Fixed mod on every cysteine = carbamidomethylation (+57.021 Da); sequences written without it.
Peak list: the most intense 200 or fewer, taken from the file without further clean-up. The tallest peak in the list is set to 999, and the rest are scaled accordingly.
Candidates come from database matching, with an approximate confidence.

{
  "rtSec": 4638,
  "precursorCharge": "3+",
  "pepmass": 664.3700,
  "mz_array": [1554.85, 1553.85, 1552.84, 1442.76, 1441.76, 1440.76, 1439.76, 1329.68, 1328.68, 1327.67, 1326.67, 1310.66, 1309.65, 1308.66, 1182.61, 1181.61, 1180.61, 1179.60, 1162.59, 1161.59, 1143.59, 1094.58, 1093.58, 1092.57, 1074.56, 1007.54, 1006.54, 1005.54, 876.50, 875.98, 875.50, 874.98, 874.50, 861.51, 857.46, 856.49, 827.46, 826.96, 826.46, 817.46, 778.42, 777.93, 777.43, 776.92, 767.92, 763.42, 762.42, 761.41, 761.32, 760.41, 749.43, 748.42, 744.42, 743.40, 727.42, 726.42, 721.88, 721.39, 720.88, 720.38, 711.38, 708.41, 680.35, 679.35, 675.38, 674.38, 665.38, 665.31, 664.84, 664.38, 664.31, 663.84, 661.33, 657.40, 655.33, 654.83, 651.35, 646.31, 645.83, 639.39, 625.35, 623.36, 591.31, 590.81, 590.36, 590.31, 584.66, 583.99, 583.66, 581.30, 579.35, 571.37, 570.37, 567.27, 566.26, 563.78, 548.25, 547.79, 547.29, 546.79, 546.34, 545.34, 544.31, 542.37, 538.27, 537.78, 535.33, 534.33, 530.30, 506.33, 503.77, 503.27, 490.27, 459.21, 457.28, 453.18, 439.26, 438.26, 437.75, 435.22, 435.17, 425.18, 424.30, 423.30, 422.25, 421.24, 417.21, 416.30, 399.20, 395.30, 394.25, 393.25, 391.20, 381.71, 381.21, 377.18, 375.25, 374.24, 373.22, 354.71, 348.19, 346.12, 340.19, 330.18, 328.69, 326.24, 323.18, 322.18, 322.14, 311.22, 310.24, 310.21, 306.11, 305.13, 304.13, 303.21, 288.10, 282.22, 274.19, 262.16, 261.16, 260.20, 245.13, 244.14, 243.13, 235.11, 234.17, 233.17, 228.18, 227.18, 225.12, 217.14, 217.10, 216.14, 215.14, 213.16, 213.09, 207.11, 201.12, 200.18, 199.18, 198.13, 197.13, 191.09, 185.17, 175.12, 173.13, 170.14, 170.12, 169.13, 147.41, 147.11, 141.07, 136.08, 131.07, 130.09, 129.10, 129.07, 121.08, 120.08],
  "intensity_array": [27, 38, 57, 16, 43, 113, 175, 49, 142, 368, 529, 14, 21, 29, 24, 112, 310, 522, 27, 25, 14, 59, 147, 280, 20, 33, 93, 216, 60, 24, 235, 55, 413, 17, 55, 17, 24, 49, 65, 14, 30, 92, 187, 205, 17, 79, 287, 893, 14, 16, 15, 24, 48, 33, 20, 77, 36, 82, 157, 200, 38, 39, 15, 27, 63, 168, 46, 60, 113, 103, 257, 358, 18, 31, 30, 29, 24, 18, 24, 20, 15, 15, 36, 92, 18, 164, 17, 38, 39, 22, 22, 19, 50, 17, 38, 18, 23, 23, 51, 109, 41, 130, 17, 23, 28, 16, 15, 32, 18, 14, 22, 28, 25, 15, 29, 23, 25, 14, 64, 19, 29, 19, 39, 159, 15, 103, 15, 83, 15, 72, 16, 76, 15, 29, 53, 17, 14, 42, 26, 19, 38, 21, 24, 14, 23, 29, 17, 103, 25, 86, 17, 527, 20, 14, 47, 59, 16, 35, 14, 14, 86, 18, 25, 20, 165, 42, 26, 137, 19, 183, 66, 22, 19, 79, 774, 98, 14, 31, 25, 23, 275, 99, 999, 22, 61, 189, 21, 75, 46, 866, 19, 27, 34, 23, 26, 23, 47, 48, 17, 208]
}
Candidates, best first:
- ELPVIIFSSMISEELKR, probability 0.99
Modifications: none
Theoretical neutral mass: 1990.0809 Da
Precursor error: +3.6 ppm
Bond coverage: 15 of 16
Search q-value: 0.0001
Protein's organism: Dehalobacter restrictus
Annotation:
175.12 y1
303.21 y2
416.30 y3
545.34 y4
674.38 y5
761.41 y6
381.21 y6²⁺
874.50 y7
437.75 y7²⁺
1005.54 y8
503.27 y8²⁺
1092.57 y9
546.79 y9²⁺
1179.60 y10
590.31 y10²⁺
1326.67 y11
1439.76 y12
720.38 y12²⁺
1552.84 y13
776.92 y13²⁺
826.46 y14²⁺
874.98 y15²⁺
583.66 y15³⁺
243.13 b2
340.19 b3
439.26 b4
328.69 y5-H2O²⁺
743.40 y6-H2O
856.49 y7-H2O
1074.56 y9-H2O
537.78 y9-H2O²⁺
538.27 y9-NH3²⁺
1161.59 y10-H2O
581.30 y10-H2O²⁺
1308.66 y11-H2O
654.83 y11-H2O²⁺
711.38 y12-H2O²⁺
767.92 y13-H2O²⁺
817.46 y14-H2O²⁺
225.12 b2-H2O
322.18 b3-H2O
421.24 b4-H2O
534.33 b5-H2O
215.14 a2
169.13 PV-CO internal
173.13 IS-CO internal
185.17 VI-CO internal
197.13 PV internal
199.18 II-CO internal
201.12 IS internal
207.11 FS-CO internal
213.16 VI internal
217.10 FS-H2O internal
217.14 MI-CO internal
227.18 II internal
233.17 IF-CO internal
235.11 FS internal
245.13 MI internal
261.16 IF internal
288.10 SSM-H2O internal
304.13 FSS-H2O internal
306.11 SSM internal
310.21 LPV internal
322.14 FSS internal
326.24 VII internal
330.18 IFS-H2O internal
346.12 SEE internal
348.19 IFS internal
374.24 IIF internal
423.30 LPVI internal
435.22 IFSS internal
453.18 FSSM internal
459.21 ISEE internal
570.37 PVIIF internal
657.40 PVIIFS internal
120.08 imm F
121.08 imm F+i
170.14 PV-CO internal+i
198.13 PV internal+i
200.18 II-CO internal+i
216.14 a2+i
228.18 II internal+i
234.17 IF-CO internal+i
244.14 b2+i
262.16 IF internal+i
305.13 FSS-H2O internal+i
311.22 LPV internal+i
323.18 b3-H2O+i
375.25 IIF internal+i
381.71 y6²⁺+i
422.25 b4-H2O+i
424.30 LPVI internal+i
438.26 y7²⁺+i
503.77 y8²⁺+i
535.33 b5-H2O+i
546.34 y4+i
547.29 y9²⁺+i
547.79 y9²⁺+2i
571.37 PVIIF internal+i
583.99 y15³⁺+i
590.81 y10²⁺+i
591.31 y10²⁺+2i
655.33 y11-H2O²⁺+i
675.38 y5+i
720.88 y12²⁺+i
721.39 y12²⁺+2i
721.88 y12²⁺+3i
762.42 y6+i
763.42 y6+2i
777.43 y13²⁺+i
777.93 y13²⁺+2i
778.42 y13²⁺+3i
826.96 y14²⁺+i
827.46 y14²⁺+2i
875.50 y7+i
876.50 y7+2i
1006.54 y8+i
1007.54 y8+2i
1093.58 y9+i
1094.58 y9+2i
1162.59 y10-H2O+i
1180.61 y10+i
1181.61 y10+2i
1182.61 y10+3i
1309.65 y11-H2O+i
1310.66 y11-H2O+2i
1327.67 y11+i
1328.68 y11+2i
1329.68 y11+3i
1440.76 y12+i
1441.76 y12+2i
1442.76 y12+3i
1553.85 y13+i
1554.85 y13+2i

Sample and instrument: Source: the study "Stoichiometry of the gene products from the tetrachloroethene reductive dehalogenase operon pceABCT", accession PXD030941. Source species: Dehalobacter restrictus. Enzymatic digestion was performed using trypsin. Tandem mass spectra were obtained on Orbitrap Exploris 480 by means of HCD fragmentation.